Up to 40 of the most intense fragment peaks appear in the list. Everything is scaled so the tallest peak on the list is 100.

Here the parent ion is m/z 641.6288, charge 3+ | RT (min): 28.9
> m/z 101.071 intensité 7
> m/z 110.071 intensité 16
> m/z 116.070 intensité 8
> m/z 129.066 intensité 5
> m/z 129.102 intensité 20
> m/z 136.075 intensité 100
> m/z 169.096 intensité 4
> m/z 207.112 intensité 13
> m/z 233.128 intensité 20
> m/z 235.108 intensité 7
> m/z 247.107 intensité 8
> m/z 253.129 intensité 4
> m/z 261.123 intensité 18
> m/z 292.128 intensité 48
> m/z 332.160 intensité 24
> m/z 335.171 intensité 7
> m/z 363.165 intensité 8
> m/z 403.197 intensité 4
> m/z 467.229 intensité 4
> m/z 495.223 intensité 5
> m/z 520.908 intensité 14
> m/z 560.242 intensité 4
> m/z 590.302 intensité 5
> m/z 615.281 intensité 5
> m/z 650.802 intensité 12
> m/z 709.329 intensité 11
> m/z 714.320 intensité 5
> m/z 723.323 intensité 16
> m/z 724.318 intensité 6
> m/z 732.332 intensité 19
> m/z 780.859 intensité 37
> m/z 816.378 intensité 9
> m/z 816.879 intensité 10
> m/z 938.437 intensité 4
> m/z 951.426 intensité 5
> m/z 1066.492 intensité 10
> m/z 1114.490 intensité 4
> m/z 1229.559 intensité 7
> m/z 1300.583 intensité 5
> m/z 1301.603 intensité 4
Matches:
1. GAYAPYAYGASKYYGSHP | 0.99
Error: +0.5 ppm
Explained intensity: 81%
Cleavages seen: 11 of 17
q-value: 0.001
Protein: Cuticle protein 12.5-like isoform X1 (LOC103514025, A0A1S3D9B9)
Organism: Diaphorina citri
Observed mass: 1921.865 Da
Assignments:
101.071	a2
110.071	immonium H
116.070	y1
129.066	b2
136.075	immonium Y
169.096	int. AP
207.112	int. AY-CO
233.128	int. PY-CO
235.108	int. AY
253.129	y2
261.123	int. PY
292.128	b3
332.160	int. YAP
335.171	a4
363.165	b4
403.197	int. AYAP
495.223	int. YAPY
560.242	y5
615.281	y11^2
650.802	y12^2
732.332	y13^2
780.859	y14^2
816.378	y15^2
816.879	y15^2 M+1
938.437	y8
1066.492	y10
1229.559	y11
1300.583	y12

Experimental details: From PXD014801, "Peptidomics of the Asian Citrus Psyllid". The biological material was derived from Diaphorina citri. Peptides extracted with phenol, chloroform/methanol or TCA/acetone methods, separated by centrifugal ultrafiltration, desalted, and analysed by high-resolution LC-MS/MS on an Orbitrap Fusion Lumos. A protease was not used on the sample before the peptides were measured. Run on Orbitrap Fusion Lumos.